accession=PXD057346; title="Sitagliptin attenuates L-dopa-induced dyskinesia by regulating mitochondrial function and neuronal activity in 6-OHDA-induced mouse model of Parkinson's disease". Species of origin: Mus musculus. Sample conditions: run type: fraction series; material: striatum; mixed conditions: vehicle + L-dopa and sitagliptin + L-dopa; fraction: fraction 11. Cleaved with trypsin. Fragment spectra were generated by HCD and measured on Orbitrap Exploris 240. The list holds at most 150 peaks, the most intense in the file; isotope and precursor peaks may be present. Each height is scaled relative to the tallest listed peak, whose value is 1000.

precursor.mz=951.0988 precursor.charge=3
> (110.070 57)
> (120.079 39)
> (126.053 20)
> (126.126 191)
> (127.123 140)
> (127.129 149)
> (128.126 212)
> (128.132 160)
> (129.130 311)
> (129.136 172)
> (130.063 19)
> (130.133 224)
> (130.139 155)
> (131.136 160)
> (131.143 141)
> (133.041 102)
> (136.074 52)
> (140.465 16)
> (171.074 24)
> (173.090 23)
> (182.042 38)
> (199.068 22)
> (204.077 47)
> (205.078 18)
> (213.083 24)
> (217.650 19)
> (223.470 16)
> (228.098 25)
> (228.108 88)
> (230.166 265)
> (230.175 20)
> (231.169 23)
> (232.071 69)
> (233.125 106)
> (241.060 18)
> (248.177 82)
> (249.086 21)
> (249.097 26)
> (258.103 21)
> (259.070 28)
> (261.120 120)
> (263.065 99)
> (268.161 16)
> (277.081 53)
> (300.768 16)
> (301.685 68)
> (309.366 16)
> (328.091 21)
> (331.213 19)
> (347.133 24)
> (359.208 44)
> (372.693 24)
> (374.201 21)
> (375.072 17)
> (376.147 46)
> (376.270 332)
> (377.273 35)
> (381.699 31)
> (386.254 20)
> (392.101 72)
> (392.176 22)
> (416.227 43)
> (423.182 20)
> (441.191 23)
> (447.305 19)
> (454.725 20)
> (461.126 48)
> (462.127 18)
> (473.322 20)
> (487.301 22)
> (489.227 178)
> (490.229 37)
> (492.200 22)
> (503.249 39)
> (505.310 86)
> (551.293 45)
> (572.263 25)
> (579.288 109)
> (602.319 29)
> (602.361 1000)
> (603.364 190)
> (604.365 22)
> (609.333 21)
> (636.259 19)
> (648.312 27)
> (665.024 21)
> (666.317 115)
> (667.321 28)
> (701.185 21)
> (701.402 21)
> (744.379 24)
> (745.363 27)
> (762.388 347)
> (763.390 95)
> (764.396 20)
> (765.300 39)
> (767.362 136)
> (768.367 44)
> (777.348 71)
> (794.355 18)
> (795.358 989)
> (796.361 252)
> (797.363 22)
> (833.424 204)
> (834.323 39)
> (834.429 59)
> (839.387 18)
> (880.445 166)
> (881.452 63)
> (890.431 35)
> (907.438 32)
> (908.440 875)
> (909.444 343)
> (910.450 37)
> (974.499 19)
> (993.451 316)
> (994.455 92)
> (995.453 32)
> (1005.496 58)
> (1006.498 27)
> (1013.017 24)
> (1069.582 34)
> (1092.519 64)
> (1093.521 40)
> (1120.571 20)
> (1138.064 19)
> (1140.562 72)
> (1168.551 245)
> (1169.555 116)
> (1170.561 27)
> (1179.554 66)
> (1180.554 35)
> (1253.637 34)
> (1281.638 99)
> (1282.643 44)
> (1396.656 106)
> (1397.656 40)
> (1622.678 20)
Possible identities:
  (tmt)-EGYSELPYLDM(ox)ESVC(cam)AC(cam)PEK(tmt) (confidence 99%)
Mods: a TMT 6/10/11-plex tag on the N-terminus, oxidation on M11, carbamidomethylation on C15, carbamidomethylation on C17 and a TMT 6/10/11-plex tag on K20
Monoisotopic mass: 2850.3168 Da
Explained intensity: 89%
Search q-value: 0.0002
Measured neutral mass: 2850.275 Da
Residues the ladder does not order: M11-E12
Identified fragments: 126.126 reporter, 127.123 reporter, 127.129 reporter, 128.126 reporter, 128.132 reporter, 129.130 reporter, 129.136 reporter, 130.133 reporter, 130.139 reporter, 131.136 reporter, 131.143 reporter, 133.041 Imm-C(cam), 136.074 Imm-Y, 204.077 internal C(cam)A-28, 230.166 whole tag, 231.169 whole tag isotope, 232.071 internal C(cam)A, 233.125 internal PY-28, 249.086 internal M(ox)E-28, 259.070 internal M(ox)E-18, 261.120 internal PY, 263.065 internal DM(ox), 277.081 internal M(ox)E, 301.685 y3^2+, 331.213 a1, 347.133 internal SVC(cam), 359.208 b1, 372.693 y4-18^2+, 374.201 internal LPY, 376.147 internal LDM(ox), 376.270 y1, 377.273 y1 isotope, 381.699 y4^2+, 392.101 internal C(cam)AC(cam), 392.176 internal YLD, 416.227 b2, 487.301 y2-18, 489.227 internal PYLD, 490.229 internal PYLD isotope, 505.310 y2, 551.293 a3, 579.288 b3, 602.361 y3, 603.364 y3 isotope, 604.365 y3 2nd isotope, 636.259 internal PYLDM(ox), 648.312 b4-18, 666.317 b4, 667.321 b4 isotope, 744.379 y4-18, 745.363 y4-17, 762.388 y4, 763.390 y4 isotope, 764.396 y4 2nd isotope, 765.300 internal PYLDM(ox)E, 767.362 a5, 768.367 a5 isotope, 777.348 b5-18, 795.358 b5, 796.361 b5 isotope, 797.363 b5 2nd isotope, 833.424 y5, 834.429 y5 isotope, 880.445 a6, 881.452 a6 isotope, 890.431 b6-18, 908.440 b6, 909.444 b6 isotope, 910.450 b6 2nd isotope, 993.451 y6, 994.455 y6 isotope, 995.453 y6 2nd isotope, 1005.496 b7, 1006.498 b7 isotope, 1092.519 y7, 1093.521 y7 isotope, 1140.562 a8, 1168.551 b8, 1169.555 b8 isotope, 1170.561 b8 2nd isotope, 1179.554 y8, 1180.554 y8 isotope, 1253.637 a9, 1281.638 b9, 1282.643 b9 isotope, 1396.656 b10, 1397.656 b10 isotope